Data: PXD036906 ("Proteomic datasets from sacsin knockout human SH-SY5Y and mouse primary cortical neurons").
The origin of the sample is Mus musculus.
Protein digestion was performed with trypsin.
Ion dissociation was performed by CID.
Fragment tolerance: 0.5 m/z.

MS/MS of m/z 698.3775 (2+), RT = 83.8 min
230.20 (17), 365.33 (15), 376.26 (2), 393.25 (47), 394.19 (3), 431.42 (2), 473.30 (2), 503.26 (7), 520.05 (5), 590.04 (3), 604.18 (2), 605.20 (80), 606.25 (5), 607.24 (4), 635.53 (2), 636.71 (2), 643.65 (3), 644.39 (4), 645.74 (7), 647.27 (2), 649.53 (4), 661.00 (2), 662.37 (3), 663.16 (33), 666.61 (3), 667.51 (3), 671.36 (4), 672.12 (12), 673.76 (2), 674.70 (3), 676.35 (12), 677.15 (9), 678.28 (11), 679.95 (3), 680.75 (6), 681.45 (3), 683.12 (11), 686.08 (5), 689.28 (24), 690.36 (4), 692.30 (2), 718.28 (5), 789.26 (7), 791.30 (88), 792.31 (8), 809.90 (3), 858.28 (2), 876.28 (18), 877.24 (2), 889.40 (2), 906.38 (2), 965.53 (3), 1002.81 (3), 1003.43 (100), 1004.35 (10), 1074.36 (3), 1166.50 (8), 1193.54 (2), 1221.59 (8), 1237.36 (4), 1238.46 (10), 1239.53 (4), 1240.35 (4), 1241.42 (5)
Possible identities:
1. (+229.16)-YPDIASPTFR: firm, 99%
Mods: a TMT 6/10/11-plex tag on the N-terminus
Elemental formula: C62[13C]4H99N14[15N]O18
Calculated mass: 1394.7397 Da
Protein: Neuron navigator 3 (Nav3, Q80TN7)
Residues the ladder does not order: P7-T8
Peak annotations: a1 (365.33), b1 (393.25), b1 isotope (394.19), y4-NH3 (503.26), y4 (520.05), b3 (605.20), b3 isotope (606.25), y6 (678.28), parent-H2O^2+ (689.28), b4 (718.28), b5 (789.26), y7 (791.30), y7 isotope (792.31), b6-H2O (858.28), b6 (876.28), b6 isotope (877.24), y8-NH3 (889.40), y8 (906.38), y9 (1003.43), y9 isotope (1004.35), b8 (1074.36), b9 (1221.59)